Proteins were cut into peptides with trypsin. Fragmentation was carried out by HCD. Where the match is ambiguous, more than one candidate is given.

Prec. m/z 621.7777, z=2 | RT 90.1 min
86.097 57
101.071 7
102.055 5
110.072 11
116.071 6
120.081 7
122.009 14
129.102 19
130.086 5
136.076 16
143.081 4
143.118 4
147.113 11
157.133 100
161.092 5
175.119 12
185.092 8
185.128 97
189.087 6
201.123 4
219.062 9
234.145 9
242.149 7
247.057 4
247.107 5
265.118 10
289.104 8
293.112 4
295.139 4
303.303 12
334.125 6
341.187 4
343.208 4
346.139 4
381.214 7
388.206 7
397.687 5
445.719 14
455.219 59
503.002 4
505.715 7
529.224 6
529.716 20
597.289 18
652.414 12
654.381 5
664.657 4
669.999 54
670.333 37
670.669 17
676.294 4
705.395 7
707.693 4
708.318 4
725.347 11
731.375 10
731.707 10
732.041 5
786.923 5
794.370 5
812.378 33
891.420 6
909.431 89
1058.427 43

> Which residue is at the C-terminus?
Residue: lysine (K).

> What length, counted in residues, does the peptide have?
The peptide has 11 residues.

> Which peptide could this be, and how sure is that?
ALC(+45.99)PSQSEFSK (high, 99%)

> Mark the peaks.
147.113 [y1], 234.145 [y2], 381.214 [y3], 597.289 [y5], 725.347 [y6], 812.378 [y7], 909.431 [y8], 455.219 [y8^2], 1058.427 [y9], 529.716 [y9^2], 185.128 [b2], 334.125 [b3], 129.102 [y1-H2O], 130.086 [y1-NH3], 708.318 [y6-NH3], 794.370 [y7-H2O], 397.687 [y7-H2O^2], 891.420 [y8-H2O], 157.133 [a2], 185.092 [int PS], 219.062 [int C(+45.99)P-CO], 247.057 [int C(+45.99)P], 529.224 [int PSQSE], 676.294 [int PSQSEF], 86.097 [Imm-L/I], 101.071 [Imm-Q], 102.055 [Imm-E], 120.081 [Imm-F]